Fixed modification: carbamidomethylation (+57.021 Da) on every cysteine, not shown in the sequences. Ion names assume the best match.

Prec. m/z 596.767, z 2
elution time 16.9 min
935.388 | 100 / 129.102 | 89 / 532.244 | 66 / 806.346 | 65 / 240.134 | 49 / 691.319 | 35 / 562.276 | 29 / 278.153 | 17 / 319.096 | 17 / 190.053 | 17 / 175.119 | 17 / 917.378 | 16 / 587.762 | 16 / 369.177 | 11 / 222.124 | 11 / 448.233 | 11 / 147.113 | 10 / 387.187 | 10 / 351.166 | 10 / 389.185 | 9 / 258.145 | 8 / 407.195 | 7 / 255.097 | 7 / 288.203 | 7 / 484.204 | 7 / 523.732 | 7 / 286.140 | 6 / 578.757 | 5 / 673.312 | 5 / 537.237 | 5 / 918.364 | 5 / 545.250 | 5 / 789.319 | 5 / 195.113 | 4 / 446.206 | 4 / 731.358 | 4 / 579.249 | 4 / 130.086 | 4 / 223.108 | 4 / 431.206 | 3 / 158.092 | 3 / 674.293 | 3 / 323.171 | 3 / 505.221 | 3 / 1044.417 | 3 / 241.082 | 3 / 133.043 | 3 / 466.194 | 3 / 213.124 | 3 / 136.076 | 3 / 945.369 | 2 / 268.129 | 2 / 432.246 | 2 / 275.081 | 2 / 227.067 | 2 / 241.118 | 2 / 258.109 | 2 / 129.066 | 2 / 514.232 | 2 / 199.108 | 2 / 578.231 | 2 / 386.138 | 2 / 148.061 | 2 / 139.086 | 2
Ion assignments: 175.119 [y1 +R]; 288.203 [y2 +L]; 448.233 [y3 +C]; 562.276 [y4 +N]; 691.319 [y5 +E]; 806.346 [y6 +D]; 935.388 [y7 +E]; 532.244 [y8^2+ +K]; 258.145 [b2 +EK]; 387.187 [b3 +E]; 158.092 [y1-17]; 431.206 [y3-17]; 545.250 [y4-17]; 673.312 [y5-18]; 674.293 [y5-17]; 789.319 [y6-17]; 917.378 [y7-18]; 918.364 [y7-17]; 523.732 [y8-17^2+]; 240.134 [b2-18]; 241.118 [b2-17]; 369.177 [b3-18]; 484.204 [b4-18]; 587.762 [precursor-18^2+]; 275.081 [internal NC]; 133.043 [Imm-C(cam)]
Candidates:
* EKEDENCLR (99%)
Modified residues: only the fixed ones | Chemical formula: C46H77N15O20S | Cleavages seen: 8 of 8 | Measured neutral mass: 1191.519 Da

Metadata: The origin of the sample is Homo sapiens. Experimental condition: clinical group: histologically normal; time: adult; material: retina; extract: basic reversed-phase peptide fractionation; method: basic reversed-phase fractionation, LTQ Orbitrap Elite; fraction: 08. Peptides were generated by digestion with trypsin. Spectra were acquired by HCD fragmentation.